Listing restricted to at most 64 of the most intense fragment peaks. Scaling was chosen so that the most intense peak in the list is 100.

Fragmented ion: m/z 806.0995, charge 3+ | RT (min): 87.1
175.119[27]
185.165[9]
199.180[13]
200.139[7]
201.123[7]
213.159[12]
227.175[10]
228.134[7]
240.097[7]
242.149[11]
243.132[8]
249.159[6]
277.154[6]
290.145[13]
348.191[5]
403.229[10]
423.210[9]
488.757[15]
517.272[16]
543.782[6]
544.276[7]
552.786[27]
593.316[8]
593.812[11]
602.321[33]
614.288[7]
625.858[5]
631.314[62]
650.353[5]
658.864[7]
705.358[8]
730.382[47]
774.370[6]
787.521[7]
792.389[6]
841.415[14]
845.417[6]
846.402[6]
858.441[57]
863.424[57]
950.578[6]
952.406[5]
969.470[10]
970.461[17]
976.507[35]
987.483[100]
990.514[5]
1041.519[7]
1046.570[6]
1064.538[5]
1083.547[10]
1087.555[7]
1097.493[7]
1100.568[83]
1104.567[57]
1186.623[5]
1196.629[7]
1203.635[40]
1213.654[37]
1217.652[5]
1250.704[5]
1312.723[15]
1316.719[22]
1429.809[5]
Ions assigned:
175.119,y1
185.165,int VL-CO
199.180,int LI-CO
200.139,int QV-CO
213.159,int VL
227.175,int LI
228.134,int QV
242.149,int IQ
243.132,int IE
290.145,y2
403.229,y3
423.210,b8-H2O++
488.757,b9++
517.272,y4
543.782,b10-H2O++
544.276,b10-NH3++
552.786,b10++
593.316,b11-H2O++
593.812,b11-NH3++
602.321,b11++
614.288,y5-NH3
631.314,y5
650.353,b12-NH3++
658.864,b12++
705.358,b6
730.382,y6
774.370,b7-H2O
792.389,b7
841.415,y7-NH3
845.417,b8-H2O
846.402,b8-NH3
858.441,y7
863.424,b8
969.470,y8-H2O
970.461,y8-NH3
976.507,b9
987.483,y8
1083.547,y9-NH3
1100.568,y9
1104.567,b10
1196.629,y10-NH3
1203.635,b11
1213.654,y10
1312.723,y11
1316.719,b12
1429.809,b13
Peptide matches:
- KFDVNTSAIQVLIEQVNNLDR (99%)
Molecular formula: C105H174N30O35 | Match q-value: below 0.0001 | Species: Nasonia vitripennis | Residues whose order the peaks leave open: K1-T6

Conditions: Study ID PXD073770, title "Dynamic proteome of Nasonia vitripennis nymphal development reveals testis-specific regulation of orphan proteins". Origin (species): Nasonia vitripennis. Protease for the digest: trypsin. Data acquired on Q Exactive HF.